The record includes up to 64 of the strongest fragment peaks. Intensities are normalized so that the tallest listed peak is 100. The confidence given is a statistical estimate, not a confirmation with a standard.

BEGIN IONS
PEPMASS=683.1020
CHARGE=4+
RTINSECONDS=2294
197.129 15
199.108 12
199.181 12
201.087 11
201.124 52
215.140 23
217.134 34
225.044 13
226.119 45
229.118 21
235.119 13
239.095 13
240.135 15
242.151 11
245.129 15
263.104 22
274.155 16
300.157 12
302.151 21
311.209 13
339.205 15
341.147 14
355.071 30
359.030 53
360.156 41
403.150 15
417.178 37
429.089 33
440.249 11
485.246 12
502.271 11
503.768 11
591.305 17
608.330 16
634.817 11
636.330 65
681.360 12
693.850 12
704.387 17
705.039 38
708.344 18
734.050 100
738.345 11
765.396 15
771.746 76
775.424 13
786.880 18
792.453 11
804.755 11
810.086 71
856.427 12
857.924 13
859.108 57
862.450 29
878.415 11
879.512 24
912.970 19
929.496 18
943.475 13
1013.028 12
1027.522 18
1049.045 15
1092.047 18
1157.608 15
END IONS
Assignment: GPFDLSASLLRWDASSFSAINYRR
Confidence: almost certain, 99%
Mods: none
Mass error: +2.5 ppm
Share of listed intensity explained: 61%
Taxon: Nitrospira moscoviensis
Order not shown by the fragments: G1-P2, S8-R11, S15-F17, A19-I20, N21-R24
Assignments: 201.124 [int. LS], 217.134 [int. PF-CO], 229.118 [int. DL], 245.129 [int. PF], 263.104 [int. FD], 274.155 [a3], 302.151 [b3], 360.156 [int. PFD], 417.178 [b4], 440.249 [y7++], 591.305 [y4-NH3], 608.330 [y4], 636.330 [y11++], 681.360 [y17+++], 693.850 [y12++], 704.387 [y5-NH3], 705.039 [y18+++], 734.050 [y19+++], 765.396 [b14++], 771.746 [y20+++], 775.424 [y6-NH3], 786.880 [y13++], 792.453 [y6], 810.086 [y21+++], 856.427 [y14-NH3++], 859.108 [y22+++], 862.450 [y7-NH3], 912.970 [y15-NH3++], 1013.028 [y17-NH3++], 1092.047 [y19-NH3++]

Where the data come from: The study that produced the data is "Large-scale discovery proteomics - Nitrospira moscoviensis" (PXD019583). Sample species: Nitrospira moscoviensis. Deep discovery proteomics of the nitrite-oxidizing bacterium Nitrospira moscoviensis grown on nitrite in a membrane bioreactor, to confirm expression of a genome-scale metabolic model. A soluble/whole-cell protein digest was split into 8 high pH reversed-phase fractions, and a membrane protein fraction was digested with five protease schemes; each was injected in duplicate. Experimental condition: strain: M-1; genome: NZ_CP011801.1; material: cells; medium: NOB mineral salts medium with nitrite; setting: membrane bioreactor, steady state; extract: membrane protein fraction (DDM solubilised). The proteins underwent trypsin digestion. Analysis was carried out on Q Exactive.